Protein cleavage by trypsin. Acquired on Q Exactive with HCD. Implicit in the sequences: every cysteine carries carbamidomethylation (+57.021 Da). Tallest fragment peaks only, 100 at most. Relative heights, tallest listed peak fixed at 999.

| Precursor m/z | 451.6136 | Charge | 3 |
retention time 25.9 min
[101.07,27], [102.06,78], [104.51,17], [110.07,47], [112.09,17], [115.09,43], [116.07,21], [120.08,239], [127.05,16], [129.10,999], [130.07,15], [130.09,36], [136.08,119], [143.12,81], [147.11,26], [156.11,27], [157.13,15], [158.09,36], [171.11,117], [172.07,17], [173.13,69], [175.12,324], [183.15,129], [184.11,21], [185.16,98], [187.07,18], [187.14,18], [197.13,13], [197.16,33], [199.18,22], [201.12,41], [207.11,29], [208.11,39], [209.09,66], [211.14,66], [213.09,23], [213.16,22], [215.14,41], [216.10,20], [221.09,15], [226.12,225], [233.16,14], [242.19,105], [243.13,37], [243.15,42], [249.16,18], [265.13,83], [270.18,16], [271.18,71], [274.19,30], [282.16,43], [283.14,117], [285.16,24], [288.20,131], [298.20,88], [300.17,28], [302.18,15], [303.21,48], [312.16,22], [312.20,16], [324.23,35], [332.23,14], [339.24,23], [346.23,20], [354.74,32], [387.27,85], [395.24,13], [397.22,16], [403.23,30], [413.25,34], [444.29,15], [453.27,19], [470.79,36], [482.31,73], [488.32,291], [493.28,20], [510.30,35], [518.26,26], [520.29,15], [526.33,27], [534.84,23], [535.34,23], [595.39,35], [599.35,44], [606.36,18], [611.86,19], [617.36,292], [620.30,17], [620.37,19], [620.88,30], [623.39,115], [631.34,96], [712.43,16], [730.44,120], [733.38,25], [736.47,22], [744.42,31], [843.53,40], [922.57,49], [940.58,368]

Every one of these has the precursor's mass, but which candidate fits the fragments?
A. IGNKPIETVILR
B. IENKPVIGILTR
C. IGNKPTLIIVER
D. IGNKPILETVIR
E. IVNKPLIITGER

Choice D (IGNKPILETVIR).

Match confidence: very high
Annotated peaks: 102.06 -> immonium E, 112.09 -> immonium R-NH3, 143.12 -> a2, 158.09 -> y1-NH3, 171.11 -> b2, 175.12 -> y1, 271.18 -> y2-NH3, 285.16 -> b3, 288.20 -> y2, 300.17 -> GNK internal, 312.20 -> b6 2+, 324.23 -> PIL internal, 339.24 -> KPI internal, 387.27 -> y3, 395.24 -> b4-H2O, 397.22 -> GNKP internal, 413.25 -> b4, 453.27 -> PILE internal, 470.79 -> y8 2+, 482.31 -> a5, 488.32 -> y4, 493.28 -> b5-NH3, 510.30 -> b5, 526.33 -> y9-NH3 2+, 534.84 -> y9 2+, 535.34 -> y9 2+ iso1, 595.39 -> a6, 599.35 -> y5-H2O, 606.36 -> b6-NH3, 611.86 -> y11-NH3 2+, 617.36 -> y5, 620.37 -> y11 2+, 623.39 -> b6, 712.43 -> y6-H2O, 730.44 -> y6, 736.47 -> b7, 843.53 -> y7, 922.57 -> y8-H2O, 940.58 -> y8